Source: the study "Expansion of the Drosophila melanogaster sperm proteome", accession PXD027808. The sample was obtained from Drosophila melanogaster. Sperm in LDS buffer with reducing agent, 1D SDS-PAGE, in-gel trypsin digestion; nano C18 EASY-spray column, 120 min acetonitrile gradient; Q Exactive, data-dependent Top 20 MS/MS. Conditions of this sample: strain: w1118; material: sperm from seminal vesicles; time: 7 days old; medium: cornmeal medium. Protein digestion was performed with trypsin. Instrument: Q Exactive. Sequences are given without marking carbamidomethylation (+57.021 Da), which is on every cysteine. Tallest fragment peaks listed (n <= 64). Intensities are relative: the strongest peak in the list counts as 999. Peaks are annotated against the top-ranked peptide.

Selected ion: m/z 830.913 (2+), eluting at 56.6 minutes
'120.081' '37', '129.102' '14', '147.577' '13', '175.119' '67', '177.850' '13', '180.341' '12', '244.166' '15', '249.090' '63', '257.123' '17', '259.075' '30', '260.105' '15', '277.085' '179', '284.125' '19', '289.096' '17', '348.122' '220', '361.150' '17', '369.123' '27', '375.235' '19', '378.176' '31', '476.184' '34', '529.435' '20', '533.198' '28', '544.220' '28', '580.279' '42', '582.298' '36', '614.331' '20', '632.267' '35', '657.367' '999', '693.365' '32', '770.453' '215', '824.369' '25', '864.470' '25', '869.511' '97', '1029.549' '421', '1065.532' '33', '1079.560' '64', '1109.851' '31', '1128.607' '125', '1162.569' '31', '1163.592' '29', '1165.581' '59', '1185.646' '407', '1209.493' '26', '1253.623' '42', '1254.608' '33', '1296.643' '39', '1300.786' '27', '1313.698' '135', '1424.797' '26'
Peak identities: y1 = 175.119; y3 = 375.235; y6 = 657.367; y7 = 770.453; y8 = 869.511; y9 = 1029.549; y10 = 1128.607; y11 = 1185.646; y12 = 1313.698; b2 = 277.085; b3 = 348.122; b4 = 476.184; b5 = 533.198; b6 = 632.267; b2-H2O = 259.075; b3-CH4SO = 284.125; a2 = 249.090; internal AQG = 257.123; internal VC = 260.105
Putative peptide: M[Oxidation]EAQGVCVIPNASIR
Assignment confidence: 99%
Modified residues: oxidation on M1 | Calculated mass: 1659.8073 Da | Bond coverage: 10 of 14 | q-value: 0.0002 | Precursor neutral mass: 1659.811 Da | Residues whose order the peaks leave open: M1-E2, P10-A12, S13-I14